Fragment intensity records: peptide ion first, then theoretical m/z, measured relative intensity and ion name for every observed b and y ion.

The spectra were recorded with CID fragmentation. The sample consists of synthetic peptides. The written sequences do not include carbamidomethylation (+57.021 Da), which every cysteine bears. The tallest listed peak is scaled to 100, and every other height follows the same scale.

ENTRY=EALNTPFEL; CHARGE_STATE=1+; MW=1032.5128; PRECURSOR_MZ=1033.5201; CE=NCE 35
|mass|Relative intensity|ion|
|:---|:---|:---|
|408.213|2|y3|
|505.266|100|y4|
|529.262|13|b5|
|606.313|20|y5|
|720.356|11|y6|
|773.383|6|b7|
|833.440|13|y7|
|902.425|40|b8|

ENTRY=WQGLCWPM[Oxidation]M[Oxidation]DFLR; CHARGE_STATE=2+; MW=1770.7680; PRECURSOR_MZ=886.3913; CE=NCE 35
|mass|Relative intensity|ion|
|:---|:---|:---|
|315.145|7|b2|
|372.167|6|b3|
|435.271|6|y3|
|485.251|5|b4|
|550.298|3|y4|
|564.254|2|y8^2+|
|644.270|4|y9^2+|
|645.281|5|b5|
|697.334|5|y5|
|700.812|1|y10^2+|
|729.322|8|y11^2+|
|793.352|4|y12^2+|
|831.361|19|b6|
|844.369|4|y6|
|941.422|100|y7|
|1075.449|2|b8|
|1127.501|42|y8|
|1222.484|2|b9|
|1287.532|36|y9|
|1337.511|5|b10|
|1400.616|4|y10|
|1457.637|41|y11|
|1484.580|1|b11|
|1597.664|4|b12|

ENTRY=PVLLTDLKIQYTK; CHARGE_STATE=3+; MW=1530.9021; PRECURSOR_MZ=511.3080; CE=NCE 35
|mass|Relative intensity|ion|
|:---|:---|:---|
|197.128|11|b2|
|310.213|8|b3|
|390.734|6|y6^2+|
|411.224|3|y3|
|423.297|4|b4|
|447.276|96|y7^2+|
|497.321|1|b9^2+|
|524.344|1|b5|
|539.282|4|y4|
|555.314|11|y9^2+|
|611.856|16|y10^2+|
|639.371|38|b6|
|652.366|22|y5|
|668.398|100|y11^2+|
|717.932|18|y12^2+|
|752.455|2|b7|
|780.461|3|y6|
|893.545|2|y7|
|1109.620|2|y9|

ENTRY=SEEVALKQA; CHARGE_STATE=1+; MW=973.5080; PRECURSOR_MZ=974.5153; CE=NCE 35
|mass|Relative intensity|ion|
|:---|:---|:---|
|346.208|19|y3|
|445.193|3|b4|
|459.293|10|y4|
|516.230|22|b5|
|530.330|12|y5|
|629.314|53|b6|
|757.409|12|b7|
|758.441|9|y7|
|885.468|100|b8|

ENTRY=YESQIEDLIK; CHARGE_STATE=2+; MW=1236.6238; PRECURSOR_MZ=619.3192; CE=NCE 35
|mass|Relative intensity|ion|
|:---|:---|:---|
|260.197|2|y2|
|293.113|28|b2|
|373.281|4|y3|
|380.145|4|b3|
|473.266|4|y8^2+|
|488.308|8|y4|
|508.204|4|b4|
|730.435|21|y6|
|750.330|3|b6|
|858.493|8|y7|
|865.357|3|b7|
|945.525|100|y8|
|978.441|3|b8|
|1074.568|4|y9|
|1091.526|9|b9|

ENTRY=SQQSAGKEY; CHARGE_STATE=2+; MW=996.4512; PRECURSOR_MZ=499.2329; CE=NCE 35
|mass|Relative intensity|ion|
|:---|:---|:---|
|182.081|47|y1|
|216.098|56|b2|
|248.624|5|y4^2+|
|311.124|16|y2|
|327.658|5|y6^2+|
|344.156|23|b3|
|391.688|16|y7^2+|
|408.696|37|b8^2+|
|431.188|21|b4|
|439.219|35|y3|
|455.717|12|y8^2+|
|559.247|9|b6|
|567.277|28|y5|
|654.309|74|y6|
|687.342|33|b7|
|782.368|86|y7|
|816.385|100|b8|

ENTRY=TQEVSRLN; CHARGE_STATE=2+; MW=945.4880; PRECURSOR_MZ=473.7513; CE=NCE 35
|mass|Relative intensity|ion|
|:---|:---|:---|
|230.114|46|b2|
|246.145|5|y2|
|351.182|3|b6^2+|
|359.156|22|b3|
|402.246|8|y3|
|407.725|10|b7^2+|
|423.227|6|y7^2+|
|458.225|17|b4|
|489.278|32|y4|
|545.257|3|b5|
|588.346|31|y5|
|701.358|9|b6|
|717.389|100|y6|
|814.442|14|b7|

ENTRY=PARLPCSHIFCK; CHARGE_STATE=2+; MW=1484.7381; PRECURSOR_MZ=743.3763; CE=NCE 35
|mass|Relative intensity|ion|
|:---|:---|:---|
|307.143|28|y2|
|325.198|15|b3|
|391.703|1|b7^2+|
|396.197|1|y6^2+|
|438.282|14|b4|
|454.212|52|y3|
|460.232|42|b8^2+|
|516.774|49|b9^2+|
|524.739|1|y8^2+|
|535.335|2|b5|
|567.296|23|y4|
|581.281|6|y9^2+|
|590.308|57|b10^2+|
|659.331|11|y10^2+|
|670.324|74|b11^2+|
|694.850|6|y11^2+|
|695.366|11|b6|
|704.355|12|y5|
|782.398|10|b7|
|791.387|8|y6|
|919.457|44|b8|
|951.418|4|y7|
|1032.541|100|b9|
|1048.470|27|y8|
|1161.554|12|y9|
|1179.609|59|b10|
|1339.640|1|b11|

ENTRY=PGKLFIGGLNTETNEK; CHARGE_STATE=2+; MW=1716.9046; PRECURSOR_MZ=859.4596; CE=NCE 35
|mass|Relative intensity|ion|
|:---|:---|:---|
|283.176|9|b3|
|390.198|3|y3|
|396.261|14|b4|
|474.735|3|y8^2+|
|491.246|9|y4|
|503.246|1|y9^2+|
|531.757|1|y10^2+|
|543.329|18|b5|
|588.299|2|y11^2+|
|614.340|1|b12^2+|
|620.289|5|y5|
|656.413|49|b6|
|713.434|17|b7|
|718.375|2|y13^2+|
|721.336|8|y6|
|721.886|5|b14^2+|
|770.456|10|b8|
|782.422|16|y14^2+|
|786.407|14|b15^2+|
|810.933|9|y15^2+|
|835.379|18|y7|
|883.540|12|b9|
|948.463|8|y8|
|997.583|9|b10|
|1005.485|25|y9|
|1062.506|100|y10|
|1098.631|5|b11|
|1175.590|42|y11|
|1227.673|12|b12|
|1322.659|36|y12|
|1328.721|5|b13|
|1435.743|14|y13|
|1442.764|4|b14|
|1571.806|3|b15|

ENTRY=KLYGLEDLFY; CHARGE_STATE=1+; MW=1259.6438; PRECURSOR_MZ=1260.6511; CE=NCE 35
|mass|Relative intensity|ion|
|:---|:---|:---|
|405.250|1|b3|
|575.355|7|b5|
|686.303|3|y5|
|704.398|14|b6|
|819.425|30|b7|
|932.509|53|b8|
|1019.472|5|y8|
|1079.577|100|b9|
|1132.556|3|y9|